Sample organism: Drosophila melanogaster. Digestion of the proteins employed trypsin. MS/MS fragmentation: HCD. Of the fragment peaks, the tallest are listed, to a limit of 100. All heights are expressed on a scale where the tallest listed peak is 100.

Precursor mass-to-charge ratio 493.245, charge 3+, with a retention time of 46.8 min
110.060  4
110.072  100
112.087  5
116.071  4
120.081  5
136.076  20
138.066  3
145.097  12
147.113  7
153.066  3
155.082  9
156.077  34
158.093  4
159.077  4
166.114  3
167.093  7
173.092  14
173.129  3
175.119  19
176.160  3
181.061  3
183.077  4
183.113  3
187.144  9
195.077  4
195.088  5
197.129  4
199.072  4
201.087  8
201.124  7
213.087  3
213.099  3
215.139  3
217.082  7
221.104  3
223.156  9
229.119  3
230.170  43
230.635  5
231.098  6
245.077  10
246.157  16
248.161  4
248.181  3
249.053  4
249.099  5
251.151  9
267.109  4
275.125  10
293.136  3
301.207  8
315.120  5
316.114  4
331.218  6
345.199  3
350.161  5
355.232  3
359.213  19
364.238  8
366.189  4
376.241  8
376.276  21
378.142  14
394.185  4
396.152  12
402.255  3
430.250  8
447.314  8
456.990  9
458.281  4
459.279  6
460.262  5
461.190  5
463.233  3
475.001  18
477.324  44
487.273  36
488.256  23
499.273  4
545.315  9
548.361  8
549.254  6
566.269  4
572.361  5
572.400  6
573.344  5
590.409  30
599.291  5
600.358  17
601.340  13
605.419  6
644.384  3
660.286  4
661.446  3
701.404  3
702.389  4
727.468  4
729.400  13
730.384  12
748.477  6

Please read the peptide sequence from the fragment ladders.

The precursor m/z of 493.245 at charge 3+ translates to a neutral mass of 1476.713 Da.

y series, read from the C-terminus, starting from water plus a proton (19.018):
y1 156.077: +137.059 = H
y2 293.136: +137.059 = H
y3 350.161: +57.025 = G
y5 549.254: +199.093 = possibly A + Q
Between the last y ion and the whole peptide (MH+): 928.47 = a gap, left open

b fragments, read from the N-terminus, starting with one proton (1.007):
b1 359.213: +358.206 = E with the terminal +229.16
b2 487.273: +128.060 = Q
b3 600.358: +113.085 = L/I
b4 729.400: +129.042 = E

Across the two ladders, b 729.400 to the complement of y 549.254: 200.07 = possibly A + E

From these steps alone: (tmt)-EQLE[gap 200.07][gap 199.093]GHH. Leu and Ile weigh the same, so both are written L.

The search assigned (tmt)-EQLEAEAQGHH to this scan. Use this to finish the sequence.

200.07 Da is AE, whose residues add up to 200.080.
199.093 Da is AQ, whose residues add up to 199.096.
Whole peptide: calculated 1476.716 Da, measured 1476.713.

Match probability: 99%
Identified fragments:
* 110.07 = immonium H
* 230.17 = intact tag
* 487.27 = b(2)
* 156.08 = y(1)
* 359.21 = b(1)
* 600.36 = b(3)
* 729.40 = b(4)
* 275.13 = y(2)-H2O
* 231.10 = y(4)-NH3++
* 549.25 = y(5)
* 331.22 = a(1)
* 459.28 = a(2)
* 461.19 = y(4)-NH3
* 350.16 = y(3)
* 572.36 = a(3)
* 394.19 = int. AQGH
* 660.29 = y(6)-H2O
* 293.14 = y(2)
* 138.07 = y(1)-H2O
* 701.40 = a(4)